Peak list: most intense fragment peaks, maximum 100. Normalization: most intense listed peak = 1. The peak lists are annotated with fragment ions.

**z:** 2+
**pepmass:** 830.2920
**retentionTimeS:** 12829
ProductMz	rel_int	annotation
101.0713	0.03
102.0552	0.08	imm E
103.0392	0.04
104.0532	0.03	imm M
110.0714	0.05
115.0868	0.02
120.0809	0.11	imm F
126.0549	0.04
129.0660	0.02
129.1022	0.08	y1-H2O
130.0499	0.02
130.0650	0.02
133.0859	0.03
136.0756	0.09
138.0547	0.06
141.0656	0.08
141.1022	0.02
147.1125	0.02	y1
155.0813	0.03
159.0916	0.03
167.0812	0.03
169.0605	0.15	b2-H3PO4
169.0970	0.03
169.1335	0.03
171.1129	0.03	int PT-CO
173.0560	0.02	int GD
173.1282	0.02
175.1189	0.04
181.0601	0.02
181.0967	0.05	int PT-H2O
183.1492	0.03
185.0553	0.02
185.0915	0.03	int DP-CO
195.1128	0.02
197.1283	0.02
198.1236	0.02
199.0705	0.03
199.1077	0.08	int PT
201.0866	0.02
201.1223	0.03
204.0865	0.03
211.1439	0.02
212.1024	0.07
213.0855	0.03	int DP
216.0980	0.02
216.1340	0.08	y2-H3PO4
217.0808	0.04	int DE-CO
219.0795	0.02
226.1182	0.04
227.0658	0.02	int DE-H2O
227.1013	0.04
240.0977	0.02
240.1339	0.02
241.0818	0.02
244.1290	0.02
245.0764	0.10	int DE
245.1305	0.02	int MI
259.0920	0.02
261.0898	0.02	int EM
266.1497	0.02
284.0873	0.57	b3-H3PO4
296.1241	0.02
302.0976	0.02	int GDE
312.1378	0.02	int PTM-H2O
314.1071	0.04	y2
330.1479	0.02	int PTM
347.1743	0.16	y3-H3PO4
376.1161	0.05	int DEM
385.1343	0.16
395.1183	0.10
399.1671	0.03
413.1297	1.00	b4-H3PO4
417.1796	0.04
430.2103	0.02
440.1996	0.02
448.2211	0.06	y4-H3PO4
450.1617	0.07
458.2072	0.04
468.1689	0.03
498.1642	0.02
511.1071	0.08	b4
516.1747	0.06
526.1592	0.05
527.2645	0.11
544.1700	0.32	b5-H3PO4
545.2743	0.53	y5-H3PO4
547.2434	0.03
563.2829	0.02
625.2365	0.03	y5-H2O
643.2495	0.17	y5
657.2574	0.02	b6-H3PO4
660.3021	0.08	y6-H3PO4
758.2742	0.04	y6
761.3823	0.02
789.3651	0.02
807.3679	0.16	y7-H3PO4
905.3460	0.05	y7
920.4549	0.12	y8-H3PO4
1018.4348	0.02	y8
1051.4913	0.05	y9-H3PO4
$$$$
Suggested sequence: [Acetyl]-S[Phospho]GDEMIFDPTMS[Phospho]K
Reliability: very high, 98%
Theoretical neutral mass: 1658.5646 Da; Intensity explained: 68%; Bonds covered: 7 of 12; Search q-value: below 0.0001; Protein: Eukaryotic translation initiation factor 2 subunit 2 (EIF2S2, P20042); Position in protein: 2-14; Stretches of unproven order: S1-E4, P9-M11

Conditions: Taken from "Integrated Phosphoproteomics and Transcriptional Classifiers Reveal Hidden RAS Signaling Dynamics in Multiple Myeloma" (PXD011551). Species sampled: Homo sapiens. Recorded for this sample: health: multiple myeloma; strain: AMO-1; extract: phosphopeptide enrichment (Fe3+-IMAC). Enzymatic digestion was performed using trypsin. The instrument was Q Exactive Plus, and the fragmentation method was HCD.